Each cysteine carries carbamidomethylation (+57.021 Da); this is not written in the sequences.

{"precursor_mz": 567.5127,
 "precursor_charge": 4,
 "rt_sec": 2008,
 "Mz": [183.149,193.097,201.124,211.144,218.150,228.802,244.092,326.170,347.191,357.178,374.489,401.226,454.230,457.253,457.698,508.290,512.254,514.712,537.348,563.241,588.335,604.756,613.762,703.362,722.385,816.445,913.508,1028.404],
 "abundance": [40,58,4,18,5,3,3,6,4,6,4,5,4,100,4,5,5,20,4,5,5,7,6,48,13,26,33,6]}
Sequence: RFGHNEGDDPTMTSPLMYAK
Confidence: very likely
Theoretical neutral mass: 2266.0147 Da
Precursor mass error: +3.1 ppm
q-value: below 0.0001
Protein match: 2-oxoglutarate dehydrogenase E1 component (sucA, A0A0H3C4B5)
Species: Caulobacter vibrioides
Measured neutral mass: 2266.022 Da
Peak labels:
y2-NH3+	201.124
y2+	218.150
y4+	512.254
b9++	514.712
b10++	563.241
b11-H2O++	604.756
b11++	613.762
y6+	722.385

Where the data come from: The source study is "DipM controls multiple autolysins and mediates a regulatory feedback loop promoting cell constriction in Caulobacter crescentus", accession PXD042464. The biological material was derived from Caulobacter vibrioides. Conditions of this sample: strain: NA1000 derivative; material: cells; extract: anti-FLAG co-immunoprecipitation after formaldehyde crosslinking. The enzyme used for digestion was trypsin. Instrument: Q Exactive Plus, HCD.